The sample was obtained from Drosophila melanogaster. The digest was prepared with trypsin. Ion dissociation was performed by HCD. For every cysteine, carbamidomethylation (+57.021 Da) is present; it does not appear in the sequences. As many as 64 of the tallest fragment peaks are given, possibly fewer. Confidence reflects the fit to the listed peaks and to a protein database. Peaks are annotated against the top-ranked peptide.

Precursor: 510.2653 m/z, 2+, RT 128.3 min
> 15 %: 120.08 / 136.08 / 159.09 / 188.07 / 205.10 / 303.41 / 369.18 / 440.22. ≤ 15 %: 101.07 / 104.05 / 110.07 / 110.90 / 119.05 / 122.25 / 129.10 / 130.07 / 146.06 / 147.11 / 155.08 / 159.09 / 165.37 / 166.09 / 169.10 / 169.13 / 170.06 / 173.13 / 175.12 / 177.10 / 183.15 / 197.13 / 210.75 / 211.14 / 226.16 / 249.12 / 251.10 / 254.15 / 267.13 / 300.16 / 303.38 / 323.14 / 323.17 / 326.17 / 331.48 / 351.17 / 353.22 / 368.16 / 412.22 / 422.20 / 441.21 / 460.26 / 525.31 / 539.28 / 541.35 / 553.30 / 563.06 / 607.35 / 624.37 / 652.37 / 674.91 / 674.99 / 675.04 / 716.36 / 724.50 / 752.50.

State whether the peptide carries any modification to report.
No reportable modification.

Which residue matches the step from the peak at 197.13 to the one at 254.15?
Between the peaks lies a gap of 57.02, matching glycine (G), for which the residue mass is 57.02.

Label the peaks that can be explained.
136.08 -> immonium Y, 159.09 -> immonium W, 169.13 -> a2, 197.13 -> b2, 205.10 -> y1, 226.16 -> a3, 254.15 -> b3, 300.16 -> internal-DAI, 353.22 -> b4, 368.16 -> y2, 369.18 -> internal-PGVD, 440.22 -> internal-PGVDA, 539.28 -> b6, 553.30 -> internal-PGVDAI, 624.37 -> a7, 652.37 -> b7

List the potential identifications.
1. VPGVDAIYW - near certain, 99%

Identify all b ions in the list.
b2, b3, b4, b6 and b7.

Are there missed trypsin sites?
No.

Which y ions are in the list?
y1 and y2.